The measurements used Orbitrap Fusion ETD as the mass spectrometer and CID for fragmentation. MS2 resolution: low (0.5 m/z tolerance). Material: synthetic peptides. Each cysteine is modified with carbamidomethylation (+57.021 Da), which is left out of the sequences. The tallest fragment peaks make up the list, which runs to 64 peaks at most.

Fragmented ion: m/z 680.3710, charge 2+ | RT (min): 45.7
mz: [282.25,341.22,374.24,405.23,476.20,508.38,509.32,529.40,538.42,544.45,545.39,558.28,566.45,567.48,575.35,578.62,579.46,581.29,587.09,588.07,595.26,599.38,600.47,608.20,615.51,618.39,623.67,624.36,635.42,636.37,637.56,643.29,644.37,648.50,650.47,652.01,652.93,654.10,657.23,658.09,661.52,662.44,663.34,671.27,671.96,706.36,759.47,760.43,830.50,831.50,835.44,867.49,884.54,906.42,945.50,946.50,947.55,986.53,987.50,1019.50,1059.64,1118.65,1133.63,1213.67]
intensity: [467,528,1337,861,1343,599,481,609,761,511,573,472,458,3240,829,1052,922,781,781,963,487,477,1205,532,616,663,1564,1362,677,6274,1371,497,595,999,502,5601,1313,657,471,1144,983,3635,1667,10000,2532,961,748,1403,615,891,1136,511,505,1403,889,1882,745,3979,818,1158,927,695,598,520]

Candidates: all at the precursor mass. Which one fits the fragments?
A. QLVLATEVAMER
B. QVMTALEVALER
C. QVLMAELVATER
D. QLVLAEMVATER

QLVLAEMVATER, choice D. Matched b and y ions per candidate: 5 for A, 3 for B, 8 for C and 11 for D.

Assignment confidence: 0.99
Labelled peaks: 341.22 b3; 405.23 y3; 476.20 y4; 508.38 b5-NH3; 558.28 y5-NH3; 575.35 y5; 636.37 b6-H2O; 637.56 b6-H2O M+1; 671.27 p-H2O(2+); 706.36 y6; 835.44 y7; 867.49 b8-NH3; 884.54 b8; 906.42 y8; 1019.50 y9; 1118.65 y10; 1213.67 y11-H2O